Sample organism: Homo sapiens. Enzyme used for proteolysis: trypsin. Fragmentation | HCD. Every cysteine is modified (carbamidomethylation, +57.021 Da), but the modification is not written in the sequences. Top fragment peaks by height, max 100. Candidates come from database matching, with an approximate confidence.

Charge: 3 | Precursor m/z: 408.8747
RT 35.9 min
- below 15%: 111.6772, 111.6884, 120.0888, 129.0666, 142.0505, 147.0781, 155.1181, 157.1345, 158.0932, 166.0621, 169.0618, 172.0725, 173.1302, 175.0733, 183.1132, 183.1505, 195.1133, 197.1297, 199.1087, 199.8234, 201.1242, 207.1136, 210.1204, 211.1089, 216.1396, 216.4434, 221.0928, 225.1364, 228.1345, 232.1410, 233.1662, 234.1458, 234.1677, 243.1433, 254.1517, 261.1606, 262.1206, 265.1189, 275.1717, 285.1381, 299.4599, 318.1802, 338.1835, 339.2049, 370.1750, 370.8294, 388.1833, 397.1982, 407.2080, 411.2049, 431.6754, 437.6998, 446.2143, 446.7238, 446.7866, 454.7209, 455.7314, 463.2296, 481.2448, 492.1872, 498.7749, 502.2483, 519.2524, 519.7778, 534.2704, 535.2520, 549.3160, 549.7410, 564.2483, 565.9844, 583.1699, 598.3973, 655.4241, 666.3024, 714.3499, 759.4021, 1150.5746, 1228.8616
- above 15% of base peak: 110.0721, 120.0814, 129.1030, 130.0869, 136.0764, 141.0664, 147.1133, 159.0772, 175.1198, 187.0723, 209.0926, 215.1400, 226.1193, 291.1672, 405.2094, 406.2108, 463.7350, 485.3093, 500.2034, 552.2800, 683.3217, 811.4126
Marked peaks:
147.1133 → y1
234.1458 → y2
291.1672 → y3
405.2094 → y4
552.2800 → y5
683.3217 → y6
811.4126 → y7
406.2108 → y7(2+)
463.2296 → y8(2+)
519.7778 → y9(2+)
187.0723 → b2
129.1030 → y1-18
130.0869 → y1-17
388.1833 → y4-17
534.2704 → y5-18
535.2520 → y5-17
454.7209 → y8-17(2+)
169.0618 → b2-18
159.0772 → a2
172.0725 → internal-NG
228.1345 → internal-LN
262.1206 → internal-FN
120.0814 → immonium F
Top candidate: DALNKMFNGSK - 99%
Mass error: +4.4 ppm
Share of listed intensity explained: 51%
Backbone bonds with an ion: 9 of 10
Protein: E3 ubiquitin-protein transferase RMND5A (RMND5A, Q9H871)
Position in protein: 361-371
Species: Homo sapiens
Precursor neutral mass: 1223.602 Da
Order taken from the database: D1-A2